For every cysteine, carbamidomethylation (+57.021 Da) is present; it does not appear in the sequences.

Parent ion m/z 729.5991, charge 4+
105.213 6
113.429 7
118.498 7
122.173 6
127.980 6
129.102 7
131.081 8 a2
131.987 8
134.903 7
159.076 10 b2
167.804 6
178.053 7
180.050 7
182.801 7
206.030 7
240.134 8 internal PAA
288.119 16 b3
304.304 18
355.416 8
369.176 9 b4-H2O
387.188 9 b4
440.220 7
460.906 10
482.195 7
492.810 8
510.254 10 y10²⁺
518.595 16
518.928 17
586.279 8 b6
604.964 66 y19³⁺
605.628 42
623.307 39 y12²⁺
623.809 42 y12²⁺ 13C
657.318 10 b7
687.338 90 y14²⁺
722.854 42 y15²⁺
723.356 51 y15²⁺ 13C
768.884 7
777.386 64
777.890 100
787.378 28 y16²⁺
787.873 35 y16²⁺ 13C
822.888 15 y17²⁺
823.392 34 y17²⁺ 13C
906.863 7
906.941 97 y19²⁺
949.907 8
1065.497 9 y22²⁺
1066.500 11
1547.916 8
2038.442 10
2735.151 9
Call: SAEVQAAQSTEPAAEAGAPEGEGHRGGPPR as its M+1 isotope (confidence 0.90)
Modified residues: none
Chemical formula: C119H188N40O46
Intensity explained: 59%
Bond coverage: 13 of 29
Protein match: Zinc finger protein 696 (ZNF696, Q9H7X3)
Position in protein: 37-66
Species: Homo sapiens

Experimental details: The material is from Homo sapiens. Experimental condition: strain: U2OS; material: cells; method: Q Exactive HF; fraction: F1. The digestion used trypsin. Fragmented using HCD.